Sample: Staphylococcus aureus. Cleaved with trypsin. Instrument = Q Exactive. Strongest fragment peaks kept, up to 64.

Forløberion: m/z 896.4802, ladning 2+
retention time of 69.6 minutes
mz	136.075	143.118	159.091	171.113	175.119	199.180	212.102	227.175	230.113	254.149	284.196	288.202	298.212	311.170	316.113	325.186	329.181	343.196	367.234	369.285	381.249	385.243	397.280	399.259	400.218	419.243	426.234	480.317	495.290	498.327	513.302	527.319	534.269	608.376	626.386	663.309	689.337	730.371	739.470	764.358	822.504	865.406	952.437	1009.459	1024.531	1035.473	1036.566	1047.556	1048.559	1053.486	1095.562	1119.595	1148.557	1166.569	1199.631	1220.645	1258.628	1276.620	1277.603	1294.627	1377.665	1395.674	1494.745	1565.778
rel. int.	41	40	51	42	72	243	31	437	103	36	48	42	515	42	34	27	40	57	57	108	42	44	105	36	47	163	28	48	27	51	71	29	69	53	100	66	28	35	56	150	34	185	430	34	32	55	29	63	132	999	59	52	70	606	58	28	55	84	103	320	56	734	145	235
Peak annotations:
mz,ion
175.119,y1 +R
288.202,y2 +L
419.243,y3 +M
534.269,y4 +D
663.309,y5 +E
764.358,y6 +T
865.406,y7 +T
952.437,y8 +S
1053.486,y9 +T
1166.569,y10 +L
1294.627,y11 +Q
1395.674,y12 +T
1494.745,y13 +V
1565.778,y14 +A
227.175,b2 +II
298.212,b3 +A
397.280,b4 +V
498.327,b5 +T
626.386,b6 +Q
739.470,b7 +L
1035.473,y9-H2O
1148.557,y10-H2O
1276.620,y11-H2O
1277.603,y11-NH3
1377.665,y12-H2O
689.337,y12-H2O++
480.317,b5-H2O
608.376,b6-H2O
822.504,b8-H2O
199.180,a2
369.285,a4
143.118,internal AV-CO
171.113,internal AV
212.102,internal TQ-H2O
230.113,internal TQ
284.196,internal IAV
311.170,internal VTQ-H2O
325.186,internal TQL-H2O
329.181,internal VTQ
343.196,internal TQL
385.243,internal IAVT
400.218,internal AVTQ
Rank 1: IIAVTQLTSTTEDMLR (firm)
Modifications: none; Theoretical neutral mass: 1790.9448 Da; Bond coverage: 14 of 15; Protein: Orotidine 5'-phosphate decarboxylase (pyrF, P65595); Protein positions: 110-125; Precursor neutral mass: 1790.946 Da